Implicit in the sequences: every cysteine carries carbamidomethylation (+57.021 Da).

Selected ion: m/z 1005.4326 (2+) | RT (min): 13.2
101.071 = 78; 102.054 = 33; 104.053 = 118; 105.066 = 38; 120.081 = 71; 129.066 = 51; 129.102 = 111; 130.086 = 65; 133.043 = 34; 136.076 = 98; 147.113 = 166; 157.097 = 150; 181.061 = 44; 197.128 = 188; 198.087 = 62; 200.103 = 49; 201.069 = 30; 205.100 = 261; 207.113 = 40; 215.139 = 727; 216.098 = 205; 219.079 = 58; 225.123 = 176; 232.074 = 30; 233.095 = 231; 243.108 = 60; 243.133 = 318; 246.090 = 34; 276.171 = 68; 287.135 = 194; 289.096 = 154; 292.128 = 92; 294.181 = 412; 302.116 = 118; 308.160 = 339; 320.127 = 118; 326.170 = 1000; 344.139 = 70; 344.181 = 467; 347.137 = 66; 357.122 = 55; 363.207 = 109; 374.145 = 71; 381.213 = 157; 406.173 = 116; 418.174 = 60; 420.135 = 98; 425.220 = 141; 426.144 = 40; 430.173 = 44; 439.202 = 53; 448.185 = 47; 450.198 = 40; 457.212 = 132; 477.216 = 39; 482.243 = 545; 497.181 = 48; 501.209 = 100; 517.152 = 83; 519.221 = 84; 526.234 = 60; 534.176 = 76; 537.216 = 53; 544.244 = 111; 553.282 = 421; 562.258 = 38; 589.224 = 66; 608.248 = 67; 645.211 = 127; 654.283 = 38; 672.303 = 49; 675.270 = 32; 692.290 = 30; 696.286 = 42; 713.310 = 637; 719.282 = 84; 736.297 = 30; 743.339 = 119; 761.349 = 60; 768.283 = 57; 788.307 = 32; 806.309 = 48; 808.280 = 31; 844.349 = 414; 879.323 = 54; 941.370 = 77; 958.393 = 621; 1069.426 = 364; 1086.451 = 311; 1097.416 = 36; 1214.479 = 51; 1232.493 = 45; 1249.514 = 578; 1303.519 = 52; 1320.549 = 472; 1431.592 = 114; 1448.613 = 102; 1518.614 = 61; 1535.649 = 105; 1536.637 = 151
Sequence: EITMSQAYQNMCAGMFK - high
Mass error: -0.4 ppm
Share of listed intensity explained: 81%
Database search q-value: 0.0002
Labelled peaks:
- 147.11: y1
- 294.18: y2
- 425.22: y3
- 482.24: y4
- 553.28: y5
- 713.31: y6
- 844.35: y7
- 958.39: y8
- 1086.45: y9
- 1249.51: y10
- 1320.55: y11
- 1448.61: y12
- 1535.65: y13
- 243.13: b2
- 344.18: b3
- 562.26: b5
- 761.35: b7
- 129.10: y1-H2O
- 130.09: y1-NH3
- 276.17: y2-H2O
- 696.29: y6-NH3
- 941.37: y8-NH3
- 1069.43: y9-NH3
- 1232.49: y10-NH3
- 1303.52: y11-NH3
- 1431.59: y12-NH3
- 1518.61: y13-NH3
- 225.12: b2-H2O
- 326.17: b3-H2O
- 457.21: b4-H2O
- 544.24: b5-H2O
- 672.30: b6-H2O
- 743.34: b7-H2O
- 102.05: a1
- 215.14: a2
- 129.07: internal AG
- 198.09: internal SQ-H2O
- 200.10: internal QA
- 201.07: internal MS-H2O
- 205.10: internal TM-CO
- 216.10: internal SQ
- 219.08: internal MS
- 232.07: internal CA
- 233.10: internal TM
- 243.11: internal QN
- 246.09: internal NM
- 287.14: internal SQA
- 289.10: internal CAG
- 292.13: internal YQ
- 302.12: internal TMS-H2O
- 320.13: internal TMS
- 347.14: internal MSQ
- 406.17: internal YQN
- 418.17: internal MSQA
- 420.14: internal MCAG
- 448.19: internal TMSQ
- 450.20: internal SQAY
- 534.18: internal QNMC
- 537.22: internal YQNM
- 101.07: imm(Q)
- 104.05: imm(M)
- 120.08: imm(F)
- 133.04: imm(C(cam))
- 136.08: imm(Y)

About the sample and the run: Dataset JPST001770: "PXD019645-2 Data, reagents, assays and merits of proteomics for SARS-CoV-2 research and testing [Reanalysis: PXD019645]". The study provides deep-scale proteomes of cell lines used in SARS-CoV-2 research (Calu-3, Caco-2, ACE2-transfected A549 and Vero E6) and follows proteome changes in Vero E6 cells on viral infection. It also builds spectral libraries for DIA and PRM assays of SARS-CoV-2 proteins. The enzyme used for digestion was trypsin. Instrument of acquisition: Orbitrap Fusion Lumos.